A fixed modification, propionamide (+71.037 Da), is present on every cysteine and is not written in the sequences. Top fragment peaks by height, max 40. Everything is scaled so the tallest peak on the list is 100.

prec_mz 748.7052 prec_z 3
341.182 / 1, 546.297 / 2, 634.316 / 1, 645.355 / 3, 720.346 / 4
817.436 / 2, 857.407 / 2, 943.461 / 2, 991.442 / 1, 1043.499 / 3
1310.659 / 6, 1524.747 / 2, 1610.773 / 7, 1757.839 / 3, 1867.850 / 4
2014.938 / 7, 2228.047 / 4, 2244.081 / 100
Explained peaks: 546.30 y6 | 720.35 y7 +C | 857.41 y8 +H | 1043.50 y10 +SV | 1310.66 y13 +GPI | 1610.77 y16 +GQD | 1757.84 y17 +F | 943.46 y18^2 +Q | 2014.94 y19 +E | 634.32 b5 | 991.44 b9 | 1524.75 b14 | 341.18 b3-H2O | 2244.08 prec
Shortlist:
1. TKEQFGQDGPISVHCSAGVGR, 99%
Elemental formula: C94H150N30O32S
Theoretical neutral mass: 2243.0753 Da
Explained intensity: 92%
Bond coverage: 10 of 20

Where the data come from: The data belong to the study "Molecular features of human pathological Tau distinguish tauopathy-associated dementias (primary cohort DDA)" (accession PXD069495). Species of origin: Homo sapiens. Conditions of this sample: material: cerebral cortex; clinical group: chronic traumatic encephalopathy; extract: sarkosyl-insoluble fraction. Peptides were produced with trypsin as the protease. MS used: timsTOF Pro.